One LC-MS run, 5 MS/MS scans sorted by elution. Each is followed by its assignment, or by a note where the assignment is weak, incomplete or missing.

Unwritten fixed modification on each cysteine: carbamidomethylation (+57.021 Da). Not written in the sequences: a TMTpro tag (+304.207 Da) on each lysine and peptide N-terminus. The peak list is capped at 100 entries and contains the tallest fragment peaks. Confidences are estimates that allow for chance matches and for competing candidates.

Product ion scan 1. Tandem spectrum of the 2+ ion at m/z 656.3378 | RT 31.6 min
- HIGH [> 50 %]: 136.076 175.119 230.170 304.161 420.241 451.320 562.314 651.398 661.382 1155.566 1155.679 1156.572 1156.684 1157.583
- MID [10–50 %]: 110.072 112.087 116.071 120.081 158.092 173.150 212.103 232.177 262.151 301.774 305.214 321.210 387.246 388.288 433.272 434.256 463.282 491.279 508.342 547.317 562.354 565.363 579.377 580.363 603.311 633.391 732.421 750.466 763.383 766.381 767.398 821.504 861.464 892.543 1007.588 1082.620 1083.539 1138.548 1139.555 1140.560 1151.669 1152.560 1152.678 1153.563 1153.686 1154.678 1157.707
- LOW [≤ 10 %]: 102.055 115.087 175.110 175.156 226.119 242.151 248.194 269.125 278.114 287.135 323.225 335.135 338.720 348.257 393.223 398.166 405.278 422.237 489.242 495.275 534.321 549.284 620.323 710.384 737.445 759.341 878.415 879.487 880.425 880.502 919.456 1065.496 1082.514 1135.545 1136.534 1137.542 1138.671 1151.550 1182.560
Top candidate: EDAANNFAR [90%]
Formula: C49[13C]7H87N15[15N]2O19 | Theoretical neutral mass: 1310.6540 Da | Explained intensity: 14% | Order not shown by the fragments: A4-N6, F7-A8
Peak labels:
immonium E 102.055
immonium R-NH3 112.087
immonium F 120.081
y_1-NH3 158.092
y_1 175.119
whole tag 305.214
y_3 393.223
b_1 434.256
b_2 549.284
b_3 620.323
y_7 763.383
y_8 878.415
b_6 919.456
b_8 1137.542

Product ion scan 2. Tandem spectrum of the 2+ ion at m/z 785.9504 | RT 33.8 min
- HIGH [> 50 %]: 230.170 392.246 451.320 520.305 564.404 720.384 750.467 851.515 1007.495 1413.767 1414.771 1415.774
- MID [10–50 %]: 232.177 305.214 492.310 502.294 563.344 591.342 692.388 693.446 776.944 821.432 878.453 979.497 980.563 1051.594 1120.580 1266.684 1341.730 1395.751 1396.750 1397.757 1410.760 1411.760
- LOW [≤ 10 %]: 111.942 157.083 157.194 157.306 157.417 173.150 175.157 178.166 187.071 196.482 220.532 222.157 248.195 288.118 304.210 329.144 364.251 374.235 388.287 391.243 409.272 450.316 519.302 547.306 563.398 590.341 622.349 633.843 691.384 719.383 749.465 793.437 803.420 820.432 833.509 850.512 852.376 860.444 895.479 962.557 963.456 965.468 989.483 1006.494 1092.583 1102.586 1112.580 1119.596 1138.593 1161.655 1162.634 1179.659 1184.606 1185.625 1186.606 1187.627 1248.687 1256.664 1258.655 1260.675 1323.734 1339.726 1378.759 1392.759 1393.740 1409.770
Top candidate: SQAETGEIK [99%]
Formula: C55[13C]14H117N13[15N]4O23 | Theoretical neutral mass: 1569.8859 Da | Explained intensity: 57% | Order not shown by the fragments: none
Peak labels:
GE internal 187.071
ETG internal 288.118
whole tag 305.214
QAE internal 329.144
a_1 364.251
b_1 392.246
y_1 451.320
a_2 492.310
b_2-H2O 502.294
b_2 520.305
a_3 563.344
y_2 564.404
b_3 591.342
a_4 692.388
y_3 693.446
b_4 720.384
y_4 750.467
p-H2O++ 776.944
a_5 793.437
b_5-H2O 803.420
b_5 821.432
y_5-H2O 833.509
y_5 851.515
b_6-H2O 860.444
b_6 878.453
a_7 979.497
y_6 980.563
b_7-H2O 989.483
b_7 1007.495
y_7 1051.594
a_8 1092.583
b_8 1120.580
y_8-NH3 1162.634
y_8 1179.659

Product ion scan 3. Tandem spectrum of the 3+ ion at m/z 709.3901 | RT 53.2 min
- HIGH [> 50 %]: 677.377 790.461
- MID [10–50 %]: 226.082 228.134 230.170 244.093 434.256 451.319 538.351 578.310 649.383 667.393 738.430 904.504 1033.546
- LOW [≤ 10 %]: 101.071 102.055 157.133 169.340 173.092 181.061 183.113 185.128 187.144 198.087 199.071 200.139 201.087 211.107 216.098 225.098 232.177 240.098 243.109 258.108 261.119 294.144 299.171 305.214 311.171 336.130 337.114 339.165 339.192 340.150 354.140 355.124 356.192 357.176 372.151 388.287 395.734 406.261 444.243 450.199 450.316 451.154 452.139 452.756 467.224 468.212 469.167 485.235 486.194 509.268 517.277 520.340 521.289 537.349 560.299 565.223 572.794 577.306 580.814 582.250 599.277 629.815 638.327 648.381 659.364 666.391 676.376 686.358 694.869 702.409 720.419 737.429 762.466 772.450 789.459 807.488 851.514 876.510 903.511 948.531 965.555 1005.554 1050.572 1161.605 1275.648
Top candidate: ESGVINEQNLAESK [60%] or ESGVINEQNIAESK [35%]
Peak labels under the best match:
immonium Q 101.071
immonium E 102.055
LA-CO internal 157.133
AE-CO internal 173.092
LA internal 185.128
IN-CO internal 200.139
AE internal 201.087
NE-CO internal 216.098
NE-H2O internal 226.082
IN internal 228.134
EQ-H2O internal 240.098
QN internal 243.109
NE internal 244.093
EQ internal 258.108
NLA internal 299.171
whole tag 305.214
INE-H2O internal 339.165
NEQ-H2O internal 354.140
QNL internal 356.192
INE internal 357.176
NEQ internal 372.151
a_1 406.261
b_1 434.256
y_1 451.319
INEQ internal 485.235
NEQN internal 486.194
y_2-H2O 520.340
b_2 521.289
y_2 538.351
b_3-H2O 560.299
b_3 578.310
y_3-H2O 649.383
b_4-H2O 659.364
y_3 667.393
b_4 677.377
y_4-H2O 720.419
y_4 738.430
a_5 762.466
b_5-H2O 772.450
b_5 790.461
y_5 851.514
a_6 876.510
b_6 904.504
y_6-NH3 948.531
y_6 965.555
a_7 1005.554
b_7 1033.546
b_8 1161.605
b_9 1275.648

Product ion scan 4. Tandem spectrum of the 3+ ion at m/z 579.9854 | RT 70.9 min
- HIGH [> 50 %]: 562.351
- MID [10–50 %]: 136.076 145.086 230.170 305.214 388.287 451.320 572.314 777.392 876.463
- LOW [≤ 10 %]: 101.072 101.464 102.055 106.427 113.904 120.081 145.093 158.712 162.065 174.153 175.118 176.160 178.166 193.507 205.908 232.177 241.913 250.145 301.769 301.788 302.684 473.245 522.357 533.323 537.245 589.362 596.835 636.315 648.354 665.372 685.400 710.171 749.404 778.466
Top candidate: EVDEVLLVGGM(+15.99)TR [99%]
Formula: C68[13C]7H129N17[15N]2O25S | Theoretical neutral mass: 1736.9303 Da | Explained intensity: 29% | Order not shown by the fragments: E1-V2, G9-T12
Peak labels:
immonium E 102.055
y_1 175.118
whole tag 305.214
y_5-CH4SO 473.245
b_2 533.323
y_5 537.245
y_6-CH4SO 572.314
y_6 636.315
b_3 648.354
y_7-CH4SO 685.400
y_7 749.404
b_4 777.392
b_5 876.463

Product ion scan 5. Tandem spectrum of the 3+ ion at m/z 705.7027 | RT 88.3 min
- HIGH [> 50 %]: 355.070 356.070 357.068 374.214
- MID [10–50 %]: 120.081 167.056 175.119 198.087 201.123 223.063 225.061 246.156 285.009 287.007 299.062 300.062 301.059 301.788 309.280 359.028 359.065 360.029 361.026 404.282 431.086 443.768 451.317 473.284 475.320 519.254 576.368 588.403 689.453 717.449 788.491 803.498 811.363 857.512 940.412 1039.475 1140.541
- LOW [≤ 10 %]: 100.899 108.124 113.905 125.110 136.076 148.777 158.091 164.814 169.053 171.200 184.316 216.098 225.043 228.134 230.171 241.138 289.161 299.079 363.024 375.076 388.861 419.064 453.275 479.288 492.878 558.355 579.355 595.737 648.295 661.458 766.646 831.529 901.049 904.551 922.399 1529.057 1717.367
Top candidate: GITINTATVEYETENR [99%]
Formula: C84[13C]7H148N22[15N]2O33 | Theoretical neutral mass: 2114.0816 Da | Explained intensity: 23% | Order not shown by the fragments: G1-I2, A7-T8, T13-E14
Peak labels:
immonium Y 136.076
y_1-NH3 158.091
y_1 175.119
y_2 289.161
b_2 475.320
y_4 519.254
b_3-H2O 558.355
b_3 576.368
y_5 648.295
a_4 661.458
b_4 689.453
b_5 803.498
y_6 811.363
b_6 904.551
y_7-H2O 922.399
y_7 940.412
y_8 1039.475

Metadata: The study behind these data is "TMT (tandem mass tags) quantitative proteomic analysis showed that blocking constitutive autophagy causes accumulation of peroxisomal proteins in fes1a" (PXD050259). The sample material stems from Arabidopsis thaliana. The study asks how autophagy contributes to acquired thermotolerance in Arabidopsis lacking the HSP70 co-chaperone FES1a. atg7 and atg7 fes1a seedlings were heat-acclimated, exposed to lethal heat stress and allowed to recover for 24 h, with unstressed seedlings as controls, in three biological replicates. Proteomes were compared by TMT quantitative proteomics. Experimental condition: material: seedlings; medium: MS solid medium. Digested with trypsin. Measured on Q Exactive HF (HCD).